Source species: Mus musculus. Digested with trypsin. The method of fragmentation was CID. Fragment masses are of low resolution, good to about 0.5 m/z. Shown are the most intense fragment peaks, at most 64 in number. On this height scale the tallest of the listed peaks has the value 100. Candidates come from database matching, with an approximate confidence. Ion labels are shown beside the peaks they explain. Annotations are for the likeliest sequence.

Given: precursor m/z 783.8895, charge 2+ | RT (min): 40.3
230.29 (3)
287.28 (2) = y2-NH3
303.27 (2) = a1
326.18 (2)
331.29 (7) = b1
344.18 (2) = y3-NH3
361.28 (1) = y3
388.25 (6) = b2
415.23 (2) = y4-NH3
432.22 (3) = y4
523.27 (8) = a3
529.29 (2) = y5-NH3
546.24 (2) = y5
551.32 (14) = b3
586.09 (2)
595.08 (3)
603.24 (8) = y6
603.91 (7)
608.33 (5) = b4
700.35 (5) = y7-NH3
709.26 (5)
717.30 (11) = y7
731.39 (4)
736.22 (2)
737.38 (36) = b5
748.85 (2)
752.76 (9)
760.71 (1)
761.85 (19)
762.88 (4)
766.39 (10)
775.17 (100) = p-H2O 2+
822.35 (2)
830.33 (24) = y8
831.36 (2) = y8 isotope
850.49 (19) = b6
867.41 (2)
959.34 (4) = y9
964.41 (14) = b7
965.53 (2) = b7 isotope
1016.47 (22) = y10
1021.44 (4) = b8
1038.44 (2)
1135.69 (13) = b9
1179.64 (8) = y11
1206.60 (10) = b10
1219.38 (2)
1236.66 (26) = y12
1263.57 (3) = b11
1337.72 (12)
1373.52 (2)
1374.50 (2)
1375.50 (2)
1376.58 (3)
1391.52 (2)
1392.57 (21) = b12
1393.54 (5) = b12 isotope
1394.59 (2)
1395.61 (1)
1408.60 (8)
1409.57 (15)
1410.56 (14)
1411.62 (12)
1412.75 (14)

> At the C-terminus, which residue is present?
Arginine, written R.

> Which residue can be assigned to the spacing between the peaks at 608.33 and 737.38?
The residue matching the gap of 129.05 is glutamate (E), residue mass 129.04.

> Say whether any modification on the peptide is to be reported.
Yes; a TMT 6/10/11-plex tag on the N-terminus.

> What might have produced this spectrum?
[+229.1629]-TGYGEINGNAGER (0.99)